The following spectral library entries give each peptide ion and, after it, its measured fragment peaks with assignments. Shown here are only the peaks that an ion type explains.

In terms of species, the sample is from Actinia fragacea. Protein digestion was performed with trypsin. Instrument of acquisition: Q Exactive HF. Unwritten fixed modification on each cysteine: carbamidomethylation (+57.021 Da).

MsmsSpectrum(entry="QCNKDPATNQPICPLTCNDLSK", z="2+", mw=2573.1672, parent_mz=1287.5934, peaks=[(129.10, 13, "y1-H2O"), (147.11, 6, "y1"), (289.10, 9, "b2"), (347.23, 11, "y3"), (491.15, 7, "int. TCND"), (576.30, 8, "y5"), (628.25, 32, "b5-H2O"), (629.23, 78, "b5-NH3"), (646.26, 25, "b5"), (701.29, 8, "int. PLTCND"), (736.33, 26, "y6"), (797.32, 14, "b7-NH3"), (837.37, 20, "y7"), (898.37, 10, "b8-NH3"), (915.39, 10, "b8"), (1012.41, 10, "b9-NH3"), (1047.51, 59, "y9"), (1139.48, 12, "b10-H2O"), (1140.47, 39, "b10-NH3"), (1157.50, 19, "b10"), (1207.55, 30, "y10"), (1278.58, 24, "precursor-H2O++"), (1279.08, 100, "precursor-NH3++"), (1350.60, 14, "b12-NH3"), (1417.68, 77, "y12"), (1510.64, 11, "b13-NH3"), (1659.78, 10, "y14"), (1928.91, 36, "y17")])
Confidence in the match: 99%

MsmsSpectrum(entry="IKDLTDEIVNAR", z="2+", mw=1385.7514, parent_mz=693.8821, peaks=[(102.05, 2, "Imm-E"), (158.09, 2, "y1-NH3"), (175.12, 8, "y1"), (215.14, 3, "int. LT"), (225.16, 3, "b2-NH3"), (242.19, 11, "b2"), (243.13, 3, "int. EI"), (244.13, 4, "int. KD"), (246.16, 2, "y2"), (330.17, 2, "int. DLT"), (339.20, 3, "b3-H2O"), (343.17, 2, "y3-NH3"), (357.21, 18, "b3"), (360.20, 6, "y3"), (442.30, 3, "a4"), (459.26, 8, "y4"), (470.30, 2, "b4"), (572.35, 12, "y5"), (628.33, 6, "y11-H2O++"), (637.34, 35, "y11++"), (683.38, 2, "y6-H2O"), (684.87, 5, "precursor-H2O++"), (701.39, 20, "y6"), (799.39, 2, "y7-NH3"), (815.41, 2, "b7"), (816.42, 28, "y7"), (899.45, 2, "y8-H2O"), (917.47, 49, "y8"), (1030.55, 28, "y9"), (1127.56, 3, "y10-H2O"), (1128.55, 5, "y10-NH3"), (1145.58, 100, "y10")])
Confidence in the match: 99%

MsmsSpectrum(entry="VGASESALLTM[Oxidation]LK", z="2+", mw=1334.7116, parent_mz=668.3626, peaks=[(102.05, 19, "Imm-E"), (129.10, 85, "a2"), (130.09, 20, "y1-NH3"), (147.11, 37, "y1"), (157.10, 100, "b2"), (228.13, 47, "b3"), (297.16, 17, "b4-H2O"), (444.28, 23, "y4-CH4SO"), (508.28, 60, "y4"), (621.36, 46, "y5"), (670.45, 35, "y6-CH4SO"), (734.44, 66, "y6"), (805.48, 50, "y7"), (828.51, 39, "y8-CH4SO"), (892.51, 93, "y8"), (1021.55, 24, "y9"), (1044.58, 26, "y10-CH4SO"), (1108.58, 49, "y10"), (1236.64, 40, "y12")])
Confidence in the match: 99%

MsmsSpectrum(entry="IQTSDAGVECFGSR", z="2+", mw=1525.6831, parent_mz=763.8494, peaks=[(120.08, 7, "Imm-F"), (133.04, 10, "Imm-C(cam)"), (175.12, 11, "y1"), (225.12, 15, "b2-NH3"), (228.13, 11, "int. AGV"), (242.15, 46, "b2"), (244.09, 6, "int. DAG"), (319.17, 12, "y3"), (325.19, 16, "b3-H2O"), (412.22, 9, "b4-H2O"), (626.27, 15, "y5"), (698.30, 15, "y13-H2O++"), (754.36, 9, "b8-H2O"), (755.31, 26, "y6"), (854.38, 11, "y7"), (911.40, 48, "y8"), (982.44, 40, "y9"), (1097.46, 13, "y10"), (1184.49, 19, "y11"), (1285.54, 100, "y12")])
Confidence in the match: 99%

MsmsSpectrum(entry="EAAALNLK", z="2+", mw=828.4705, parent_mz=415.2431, peaks=[(102.05, 29, "a1"), (115.09, 23, "int. AA-CO"), (129.10, 48, "y1-H2O"), (130.09, 20, "y1-NH3"), (143.08, 19, "int. AA"), (147.11, 41, "y1"), (157.13, 15, "int. AL-CO"), (173.09, 51, "a2"), (183.08, 43, "b2-H2O"), (185.13, 11, "int. AL"), (200.14, 14, "int. LN-CO"), (201.09, 19, "b2"), (228.13, 30, "int. LN"), (242.18, 8, "y2-H2O"), (254.11, 35, "b3-H2O"), (260.20, 35, "y2"), (299.17, 21, "int. ALN"), (325.15, 17, "b4-H2O"), (357.21, 18, "y3-NH3"), (370.21, 12, "int. AALN"), (374.24, 46, "y3"), (412.25, 10, "int. ALNL"), (470.30, 7, "y4-NH3"), (487.32, 99, "y4"), (558.36, 100, "y5"), (629.39, 70, "y6"), (700.43, 7, "y7")])
Confidence in the match: 99%

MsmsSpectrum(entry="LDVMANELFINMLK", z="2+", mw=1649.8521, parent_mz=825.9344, peaks=[(104.05, 20, "Imm-M"), (120.08, 15, "Imm-F"), (129.10, 12, "y1-H2O"), (130.09, 9, "y1-NH3"), (147.11, 16, "y1"), (175.09, 5, "int. MA-CO"), (187.11, 7, "int. DV-CO"), (201.12, 22, "a2"), (203.08, 7, "int. MA"), (203.12, 17, "int. VM-CO"), (215.10, 11, "int. DV"), (228.13, 8, "int. IN"), (229.12, 86, "b2"), (231.12, 16, "int. VM"), (244.09, 14, "int. NE"), (246.09, 11, "int. NM"), (260.20, 17, "y2"), (261.16, 7, "int. LF"), (300.19, 17, "a3"), (302.15, 5, "int. VMA"), (310.18, 5, "b3-H2O"), (315.13, 11, "int. ANE"), (317.13, 6, "int. MAN"), (328.19, 100, "b3"), (346.14, 11, "int. DVM"), (357.18, 27, "int. NEL"), (359.17, 13, "int. INM"), (375.20, 13, "int. FIN"), (391.24, 14, "y3"), (417.18, 16, "int. DVMA"), (428.21, 8, "int. ANEL"), (446.17, 8, "int. MANE"), (472.26, 6, "int. INML"), (488.25, 10, "y4-NH3"), (488.29, 6, "int. LFIN"), (504.25, 10, "int. NELF"), (505.28, 60, "y4"), (506.24, 11, "int. FINM"), (530.26, 6, "b5"), (618.36, 34, "y5"), (644.30, 5, "b6"), (765.43, 56, "y6"), (773.35, 8, "b7"), (878.52, 34, "y7"), (1007.56, 25, "y8"), (1104.57, 7, "y9-NH3"), (1121.60, 45, "y9"), (1175.62, 6, "y10-NH3"), (1192.64, 72, "y10"), (1323.68, 27, "y11"), (1422.74, 6, "y12")])
Confidence in the match: 99%